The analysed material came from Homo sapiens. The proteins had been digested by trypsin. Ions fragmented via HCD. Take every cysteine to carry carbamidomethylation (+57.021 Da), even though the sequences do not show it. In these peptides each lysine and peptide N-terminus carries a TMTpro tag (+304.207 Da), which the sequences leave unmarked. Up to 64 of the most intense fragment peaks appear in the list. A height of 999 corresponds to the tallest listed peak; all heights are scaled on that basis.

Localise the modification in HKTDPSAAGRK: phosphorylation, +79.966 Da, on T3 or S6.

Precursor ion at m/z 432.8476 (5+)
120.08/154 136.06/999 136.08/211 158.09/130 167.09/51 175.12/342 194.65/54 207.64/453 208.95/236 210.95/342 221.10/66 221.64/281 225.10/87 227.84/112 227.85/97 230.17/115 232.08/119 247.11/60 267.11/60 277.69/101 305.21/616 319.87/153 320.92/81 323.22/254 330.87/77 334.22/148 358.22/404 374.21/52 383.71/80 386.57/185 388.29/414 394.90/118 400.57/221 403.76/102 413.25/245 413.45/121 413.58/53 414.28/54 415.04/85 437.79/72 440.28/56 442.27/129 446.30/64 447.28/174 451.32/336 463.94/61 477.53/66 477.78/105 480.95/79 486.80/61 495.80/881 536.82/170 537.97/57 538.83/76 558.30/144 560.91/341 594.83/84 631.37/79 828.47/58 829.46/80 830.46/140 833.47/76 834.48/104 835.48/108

Supporting ion data: y7+++ at 330.87, y6++ at 447.28 and y7++ at 495.80. Fit: T3, not S6. Modified at T3: HKT[Phospho]DPSAAGRK.

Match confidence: 98%
Annotation:
| m/z | ion |
|---|---|
| 495.80 | y7++ |
| 305.21 | cleaved tag |
| 451.32 | y1+ |
| 221.64 | b1++ |
| 413.25 | precursor-H3PO4^5 |
| 447.28 | y6++ |
| 536.82 | b4-H3PO4++ |
| 442.27 | b1+ |
| 413.45 | precursor-H3PO4^5 isotope |
| 403.76 | y5++ |
| 594.83 | y9-H3PO4++ |
| 330.87 | y7+++ |
| 437.79 | b2++ |
| 486.80 | y7-H2O++ |
| 414.28 | a1+ |